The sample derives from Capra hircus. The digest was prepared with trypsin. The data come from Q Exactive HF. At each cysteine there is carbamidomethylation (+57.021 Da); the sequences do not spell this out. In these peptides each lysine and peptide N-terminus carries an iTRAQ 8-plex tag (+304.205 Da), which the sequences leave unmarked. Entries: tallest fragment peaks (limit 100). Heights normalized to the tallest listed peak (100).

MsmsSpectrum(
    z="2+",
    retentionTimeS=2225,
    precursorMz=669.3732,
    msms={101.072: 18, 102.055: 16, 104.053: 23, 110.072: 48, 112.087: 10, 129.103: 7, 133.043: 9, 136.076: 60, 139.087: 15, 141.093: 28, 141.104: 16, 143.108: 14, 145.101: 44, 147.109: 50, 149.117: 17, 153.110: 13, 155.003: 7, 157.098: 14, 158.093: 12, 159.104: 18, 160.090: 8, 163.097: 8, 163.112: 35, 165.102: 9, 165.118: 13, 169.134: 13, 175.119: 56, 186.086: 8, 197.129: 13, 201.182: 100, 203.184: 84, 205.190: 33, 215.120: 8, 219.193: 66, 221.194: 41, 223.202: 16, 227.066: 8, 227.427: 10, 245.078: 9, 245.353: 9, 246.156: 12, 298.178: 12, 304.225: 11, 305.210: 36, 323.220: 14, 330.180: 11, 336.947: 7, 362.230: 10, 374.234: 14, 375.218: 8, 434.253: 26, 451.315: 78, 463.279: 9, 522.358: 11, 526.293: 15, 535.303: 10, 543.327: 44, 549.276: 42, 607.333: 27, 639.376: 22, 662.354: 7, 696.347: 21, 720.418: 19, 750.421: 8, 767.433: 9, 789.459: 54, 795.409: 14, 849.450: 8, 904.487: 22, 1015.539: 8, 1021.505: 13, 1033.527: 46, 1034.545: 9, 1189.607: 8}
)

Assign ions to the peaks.
* 102.055 = immonium E
* 112.087 = immonium R-NH3
* 158.093 = y1-NH3
* 175.119 = y1
* 246.156 = y2
* 305.210 = cleaved tag
* 330.180 = y3-NH3
* 434.253 = b1
* 526.293 = y5-NH3
* 543.327 = y5
* 549.276 = b2
* 696.347 = b3
* 789.459 = y7
* 795.409 = b4
* 904.487 = y8

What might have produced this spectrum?
EDFVPVTAR [very high, 99%]

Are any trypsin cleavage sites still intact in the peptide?
Zero.

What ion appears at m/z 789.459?
It is y7 at m/z 789.459: the last 7 residues (FVPVTAR), charge 1+.